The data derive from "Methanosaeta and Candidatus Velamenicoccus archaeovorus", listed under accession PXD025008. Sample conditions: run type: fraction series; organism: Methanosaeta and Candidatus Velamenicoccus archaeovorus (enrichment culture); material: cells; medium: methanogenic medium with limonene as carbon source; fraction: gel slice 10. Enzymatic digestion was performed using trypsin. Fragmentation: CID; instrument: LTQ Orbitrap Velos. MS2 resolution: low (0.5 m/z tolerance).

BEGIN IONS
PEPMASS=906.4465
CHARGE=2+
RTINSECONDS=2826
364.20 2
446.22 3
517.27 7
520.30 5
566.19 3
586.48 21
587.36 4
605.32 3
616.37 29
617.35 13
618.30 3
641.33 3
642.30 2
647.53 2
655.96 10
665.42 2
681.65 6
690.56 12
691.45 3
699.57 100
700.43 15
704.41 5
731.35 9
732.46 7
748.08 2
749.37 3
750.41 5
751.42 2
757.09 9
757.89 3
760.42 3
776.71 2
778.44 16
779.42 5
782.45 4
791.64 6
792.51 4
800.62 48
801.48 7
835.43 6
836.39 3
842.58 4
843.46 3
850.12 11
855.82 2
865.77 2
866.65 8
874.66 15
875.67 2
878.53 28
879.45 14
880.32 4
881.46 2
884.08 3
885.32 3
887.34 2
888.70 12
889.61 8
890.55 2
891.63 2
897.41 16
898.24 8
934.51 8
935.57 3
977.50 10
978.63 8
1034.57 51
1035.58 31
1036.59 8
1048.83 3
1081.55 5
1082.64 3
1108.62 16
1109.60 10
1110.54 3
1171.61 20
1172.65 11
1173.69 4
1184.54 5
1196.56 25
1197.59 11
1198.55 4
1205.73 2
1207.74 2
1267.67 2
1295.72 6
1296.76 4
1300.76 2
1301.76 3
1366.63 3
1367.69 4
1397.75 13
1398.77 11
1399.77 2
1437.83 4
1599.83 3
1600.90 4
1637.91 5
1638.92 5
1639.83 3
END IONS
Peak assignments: y4 = 446.22, y5 = 517.27, y6 = 616.37, y7 = 731.35, y8 = 878.53, y9 = 977.50, y10 = 1034.57, y11 = 1171.61, y11^2 = 586.48, y12 = 1300.76, y13 = 1397.75, y13^2 = 699.57, y14^2 = 757.09, y15 = 1599.83, y15^2 = 800.62, y16^2 = 850.12, b6 = 641.33, b7 = 778.44, b8 = 835.43, b9 = 934.51, b10 = 1081.55, b11 = 1196.56, b12 = 1295.72, b13 = 1366.63, b14 = 1437.83, b16 = 1637.91, y13-18^2 = 690.56, b7-18 = 760.42, a7 = 750.41, a12 = 1267.67, p-18^2 = 897.41, y6 isotope = 617.35, b7 isotope = 779.42, b8 isotope = 836.39, y8 isotope = 879.45, b9 isotope = 935.57, y9 isotope = 978.63, y10 isotope = 1035.58, b10 isotope = 1082.64, y11 isotope = 1172.65, b11 isotope = 1197.59, b12 isotope = 1296.76, y13 isotope = 1398.77, y15 isotope = 1600.90, b16 isotope = 1638.92
Peptide call: IVSDPEHGVFDVAAAER
Posterior probability: 99%
Next best: none
Modifications: none | Theoretical neutral mass: 1810.8850 Da | Explained intensity: 70% | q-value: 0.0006